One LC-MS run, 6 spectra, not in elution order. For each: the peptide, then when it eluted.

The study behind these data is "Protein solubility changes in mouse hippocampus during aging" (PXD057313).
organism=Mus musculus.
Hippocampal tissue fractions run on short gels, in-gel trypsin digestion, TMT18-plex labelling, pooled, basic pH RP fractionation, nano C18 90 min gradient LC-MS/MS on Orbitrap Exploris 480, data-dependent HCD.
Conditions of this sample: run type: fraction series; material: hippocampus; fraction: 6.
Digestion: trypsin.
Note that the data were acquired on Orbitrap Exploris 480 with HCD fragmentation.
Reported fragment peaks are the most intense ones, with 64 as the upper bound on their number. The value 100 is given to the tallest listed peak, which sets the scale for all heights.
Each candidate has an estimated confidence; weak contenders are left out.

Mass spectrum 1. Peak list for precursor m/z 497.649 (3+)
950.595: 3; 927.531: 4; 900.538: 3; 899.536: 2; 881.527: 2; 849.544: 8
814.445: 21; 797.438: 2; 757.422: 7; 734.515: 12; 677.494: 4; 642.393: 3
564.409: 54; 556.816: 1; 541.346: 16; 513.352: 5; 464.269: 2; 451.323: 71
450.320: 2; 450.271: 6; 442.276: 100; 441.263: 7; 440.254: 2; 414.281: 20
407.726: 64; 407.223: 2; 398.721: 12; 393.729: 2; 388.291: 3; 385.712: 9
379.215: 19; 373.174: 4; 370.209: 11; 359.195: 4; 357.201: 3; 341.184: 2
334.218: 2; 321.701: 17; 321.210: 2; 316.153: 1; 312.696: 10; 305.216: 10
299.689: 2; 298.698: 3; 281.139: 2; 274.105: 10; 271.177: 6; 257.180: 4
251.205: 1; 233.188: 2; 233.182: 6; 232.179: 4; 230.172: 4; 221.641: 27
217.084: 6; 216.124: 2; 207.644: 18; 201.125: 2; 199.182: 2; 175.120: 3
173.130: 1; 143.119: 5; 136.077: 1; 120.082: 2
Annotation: VT-CO internal = 173.130, VT internal = 201.125, TD internal = 217.084, b1++ = 221.641, b2++ = 271.177, TDG internal = 274.105, whole tag = 305.216, b3-H2O++ = 312.696, VTD internal = 316.153, b3++ = 321.701, b4-H2O++ = 370.209, VTDG internal = 373.174, b4++ = 379.215, b5-H2O++ = 398.721, b5++ = 407.726, a1 = 414.281, b1 = 442.276, y1 = 451.323, b6++ = 464.269, a2 = 513.352, b2 = 541.346, y2 = 564.409, b3 = 642.393, y3 = 677.494, y4 = 734.515, b4 = 757.422, b5 = 814.445, y5 = 849.544, a6 = 899.536, b6 = 927.531, y6 = 950.595
Top hit: (tmtpro)-HVTDGLLK(tmtpro)
Est. probability: 99%
Also possible: none
Recorded at 85.0 min

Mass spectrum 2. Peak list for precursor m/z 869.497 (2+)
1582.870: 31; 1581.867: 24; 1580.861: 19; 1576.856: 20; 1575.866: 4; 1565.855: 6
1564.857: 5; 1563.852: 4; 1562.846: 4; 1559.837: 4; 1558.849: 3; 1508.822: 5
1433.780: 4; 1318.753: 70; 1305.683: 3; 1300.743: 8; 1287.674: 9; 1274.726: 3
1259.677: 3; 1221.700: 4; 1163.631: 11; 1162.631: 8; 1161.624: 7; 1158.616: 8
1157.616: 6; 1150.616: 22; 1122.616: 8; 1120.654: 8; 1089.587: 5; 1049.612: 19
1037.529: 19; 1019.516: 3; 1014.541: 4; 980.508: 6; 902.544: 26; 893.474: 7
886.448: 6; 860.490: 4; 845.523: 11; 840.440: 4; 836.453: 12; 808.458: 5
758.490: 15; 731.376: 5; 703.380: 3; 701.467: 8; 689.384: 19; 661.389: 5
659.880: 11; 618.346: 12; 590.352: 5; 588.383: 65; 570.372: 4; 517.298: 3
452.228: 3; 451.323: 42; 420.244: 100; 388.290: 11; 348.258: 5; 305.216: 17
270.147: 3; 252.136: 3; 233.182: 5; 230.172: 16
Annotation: PTA-H2O internal = 252.136, PTA internal = 270.147, whole tag = 305.216, b1 = 420.244, y1 = 451.323, b2 = 517.298, y2-H2O = 570.372, y2 = 588.383, a3 = 590.352, b3 = 618.346, y10++ = 659.880, a4 = 661.389, b4 = 689.384, y3 = 701.467, y4 = 758.490, a5 = 808.458, b5 = 836.453, y5 = 845.523, precursor-H2O++ = 860.490, b6 = 893.474, y6 = 902.544, b7 = 980.508, b8-H2O = 1019.516, b8 = 1037.529, y7 = 1049.612, y8 = 1120.654, a9 = 1122.616, b9 = 1150.616, y9 = 1221.700, a10 = 1259.677, b10 = 1287.674, y10-H2O = 1300.743, y10 = 1318.753
Top hit: (tmtpro)-DPTAFGSGIHK(tmtpro)
Est. probability: 99%
Also possible: none
Recorded at 86.9 min

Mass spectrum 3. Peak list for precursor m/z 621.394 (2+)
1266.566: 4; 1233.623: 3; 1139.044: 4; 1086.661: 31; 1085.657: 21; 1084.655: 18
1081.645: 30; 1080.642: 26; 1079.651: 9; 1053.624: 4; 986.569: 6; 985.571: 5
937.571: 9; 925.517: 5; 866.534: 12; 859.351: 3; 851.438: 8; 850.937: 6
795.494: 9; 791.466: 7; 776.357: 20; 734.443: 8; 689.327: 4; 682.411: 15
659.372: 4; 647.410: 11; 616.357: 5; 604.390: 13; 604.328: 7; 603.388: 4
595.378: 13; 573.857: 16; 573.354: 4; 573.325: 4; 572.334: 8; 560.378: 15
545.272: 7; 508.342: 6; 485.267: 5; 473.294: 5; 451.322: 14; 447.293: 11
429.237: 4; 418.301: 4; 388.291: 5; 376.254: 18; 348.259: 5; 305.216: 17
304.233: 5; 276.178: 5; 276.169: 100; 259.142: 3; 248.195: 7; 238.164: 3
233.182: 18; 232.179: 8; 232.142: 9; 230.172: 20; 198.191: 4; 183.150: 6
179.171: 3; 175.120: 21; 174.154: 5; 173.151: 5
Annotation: whole tag = 305.216, a1 = 348.259, b1 = 376.254, b2 = 447.293, y1 = 451.322, y2 = 508.342, b3 = 560.378, y3 = 595.378, b4 = 647.410, y4 = 682.411, b5 = 734.443, b6 = 791.466, y5 = 795.494, y6 = 866.534
Top hit: (tmtpro)-AAISSGK(tmtpro)
Est. probability: 99%
Also possible: none
Recorded at 46.0 min

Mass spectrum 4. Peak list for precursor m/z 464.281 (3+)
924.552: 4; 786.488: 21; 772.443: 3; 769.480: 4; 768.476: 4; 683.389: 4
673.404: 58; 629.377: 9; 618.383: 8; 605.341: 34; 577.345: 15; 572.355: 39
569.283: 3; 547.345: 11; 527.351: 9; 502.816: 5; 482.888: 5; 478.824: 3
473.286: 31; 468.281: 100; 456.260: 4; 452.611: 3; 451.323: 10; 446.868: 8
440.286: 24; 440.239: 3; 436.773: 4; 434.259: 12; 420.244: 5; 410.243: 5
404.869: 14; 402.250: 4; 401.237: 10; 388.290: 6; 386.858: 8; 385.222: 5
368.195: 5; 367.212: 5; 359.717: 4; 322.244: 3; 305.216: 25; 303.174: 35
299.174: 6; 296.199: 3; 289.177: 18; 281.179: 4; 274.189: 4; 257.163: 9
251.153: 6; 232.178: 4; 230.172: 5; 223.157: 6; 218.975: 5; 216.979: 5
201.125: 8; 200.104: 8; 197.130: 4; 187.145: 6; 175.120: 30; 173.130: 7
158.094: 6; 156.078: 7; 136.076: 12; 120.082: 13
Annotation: imm Y = 136.076, y1-NH3 = 158.094, TV-CO internal = 173.130, y1 = 175.120, AQ internal = 200.104, TV internal = 201.125, HL-CO internal = 223.157, HL internal = 251.153, y2-NH3 = 257.163, y2 = 274.189, VAQ internal = 299.174, b2++ = 303.174, whole tag = 305.216, b3++ = 359.717, y3-NH3 = 385.222, b4-H2O++ = 401.237, y3 = 402.250, b4++ = 410.243, a1 = 440.286, y4-NH3 = 456.260, b1 = 468.281, y4 = 473.286, y5 = 572.355, a2 = 577.345, b2 = 605.341, y6 = 673.404, y7-H2O = 768.476, y7 = 786.488
Top hit: (tmtpro)-YHLTVAQVR
Est. probability: 99%
Also possible: none
Recorded at 67.3 min

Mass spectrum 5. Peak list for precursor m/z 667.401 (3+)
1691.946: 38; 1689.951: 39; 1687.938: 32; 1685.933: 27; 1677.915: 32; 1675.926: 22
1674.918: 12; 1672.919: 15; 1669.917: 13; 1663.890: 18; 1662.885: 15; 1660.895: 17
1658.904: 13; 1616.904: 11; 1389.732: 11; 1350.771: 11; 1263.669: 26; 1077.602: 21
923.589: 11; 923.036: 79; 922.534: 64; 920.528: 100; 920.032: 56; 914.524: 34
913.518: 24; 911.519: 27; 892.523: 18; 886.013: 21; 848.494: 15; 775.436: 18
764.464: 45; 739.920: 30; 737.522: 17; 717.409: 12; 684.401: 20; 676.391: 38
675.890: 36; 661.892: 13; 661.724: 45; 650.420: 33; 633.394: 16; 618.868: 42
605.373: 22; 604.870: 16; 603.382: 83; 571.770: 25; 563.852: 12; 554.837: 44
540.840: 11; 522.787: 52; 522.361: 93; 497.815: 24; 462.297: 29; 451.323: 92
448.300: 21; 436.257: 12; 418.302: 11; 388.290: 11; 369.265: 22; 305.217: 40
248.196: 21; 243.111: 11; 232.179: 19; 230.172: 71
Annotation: whole tag = 305.217, b1++ = 369.265, y1 = 451.323, b3++ = 462.297, b4++ = 497.815, y2 = 522.361, b5++ = 554.837, b6++ = 618.868, y3-NH3 = 633.394, y3 = 650.420, precursor-NH3+++ = 661.724, b7++ = 675.890, b7++ 13C = 676.391, b1 = 737.522, b8++ = 739.920, y4 = 764.464, b9++ = 775.436, y5 = 892.523, b3 = 923.589, y7 = 1077.602, y9 = 1263.669, b7 = 1350.771
Top hit: (tmtpro)-K(tmtpro)GEANQNQAK(tmtpro)
Est. probability: 99%
Also possible: none
Recorded at 29.4 min

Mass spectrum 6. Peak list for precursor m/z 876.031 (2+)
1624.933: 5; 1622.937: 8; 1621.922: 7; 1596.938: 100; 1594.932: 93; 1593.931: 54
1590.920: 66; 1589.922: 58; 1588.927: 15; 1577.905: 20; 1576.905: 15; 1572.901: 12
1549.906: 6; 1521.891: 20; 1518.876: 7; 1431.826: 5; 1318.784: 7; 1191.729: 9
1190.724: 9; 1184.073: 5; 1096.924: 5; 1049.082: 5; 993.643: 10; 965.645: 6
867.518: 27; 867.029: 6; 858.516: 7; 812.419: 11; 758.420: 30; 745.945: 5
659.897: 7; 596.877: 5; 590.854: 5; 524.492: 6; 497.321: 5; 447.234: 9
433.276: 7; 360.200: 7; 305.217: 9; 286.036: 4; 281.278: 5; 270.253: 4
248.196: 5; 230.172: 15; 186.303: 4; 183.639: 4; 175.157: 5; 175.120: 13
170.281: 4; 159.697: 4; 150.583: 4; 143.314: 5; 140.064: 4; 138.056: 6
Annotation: y1 = 175.120, whole tag = 305.217, y3 = 360.200, b1 = 433.276, y4 = 447.234, y9++ = 659.897, y7 = 758.420, precursor-H2O++ = 867.029, precursor-NH3++ = 867.518, a3 = 965.645, b3 = 993.643, y8 = 1190.724, b5 = 1191.729, y9 = 1318.784
Top hit: (tmtpro)-QQK(tmtpro)PTLSGQR
Est. probability: 99%
Also possible: none
Recorded at 40.3 min